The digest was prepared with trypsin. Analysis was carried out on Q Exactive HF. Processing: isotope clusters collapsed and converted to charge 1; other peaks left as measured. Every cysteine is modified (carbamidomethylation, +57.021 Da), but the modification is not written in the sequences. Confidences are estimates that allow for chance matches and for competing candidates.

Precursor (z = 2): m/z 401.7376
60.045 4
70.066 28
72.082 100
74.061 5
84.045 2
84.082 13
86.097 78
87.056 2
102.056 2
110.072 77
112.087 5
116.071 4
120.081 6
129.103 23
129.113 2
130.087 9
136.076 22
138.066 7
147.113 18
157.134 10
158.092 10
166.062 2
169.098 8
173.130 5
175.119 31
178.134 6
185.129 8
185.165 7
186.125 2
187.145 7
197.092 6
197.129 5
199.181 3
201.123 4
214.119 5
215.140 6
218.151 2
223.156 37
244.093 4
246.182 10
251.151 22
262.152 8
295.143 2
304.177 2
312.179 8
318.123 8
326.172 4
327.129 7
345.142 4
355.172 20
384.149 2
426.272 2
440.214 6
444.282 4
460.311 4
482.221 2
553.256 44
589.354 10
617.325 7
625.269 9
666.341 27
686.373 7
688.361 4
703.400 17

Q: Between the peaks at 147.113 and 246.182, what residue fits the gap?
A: The observed gap, 99.069, agrees with the residue mass of valine (V), 99.068.

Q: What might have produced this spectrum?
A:
* VNETLVK (98%)

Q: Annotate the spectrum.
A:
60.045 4 ?
70.066 28 ?
72.082 100 Imm-V
74.061 5 Imm-T
84.045 2 Imm-E-H2O
84.082 13 Imm-K-NH3
86.097 78 Imm-L/I
87.056 2 Imm-N
102.056 2 Imm-E
110.072 77 ?
112.087 5 ?
116.071 4 ?
120.081 6 ?
129.103 23 y1-H2O
129.113 2 ?
130.087 9 y1-NH3
136.076 22 ?
138.066 7 ?
147.113 18 y1
157.134 10 ?
158.092 10 ?
166.062 2 ?
169.098 8 ?
173.130 5 ?
175.119 31 ?
178.134 6 ?
185.129 8 ?
185.165 7 ?
186.125 2 a2
187.145 7 ?
197.092 6 b2-NH3
197.129 5 ?
199.181 3 ?
201.123 4 ?
214.119 5 b2
215.140 6 ?
218.151 2 ?
223.156 37 ?
244.093 4 ?
246.182 10 y2
251.151 22 ?
262.152 8 ?
295.143 2 ?
304.177 2 ?
312.179 8 ?
318.123 8 ?
326.172 4 ?
327.129 7 NET-H2O internal
345.142 4 NET internal
355.172 20 ?
384.149 2 ?
426.272 2 ?
440.214 6 ?
444.282 4 ?
460.311 4 y4
482.221 2 ?
553.256 44 ?
589.354 10 y5
617.325 7 ?
625.269 9 ?
666.341 27 ?
686.373 7 y6-NH3
688.361 4 ?
703.400 17 y6

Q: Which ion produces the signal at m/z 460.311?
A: What appears at m/z 460.311 is y4, namely the last 4 residues (TLVK), charge 1+.

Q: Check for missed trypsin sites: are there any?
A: No site was missed.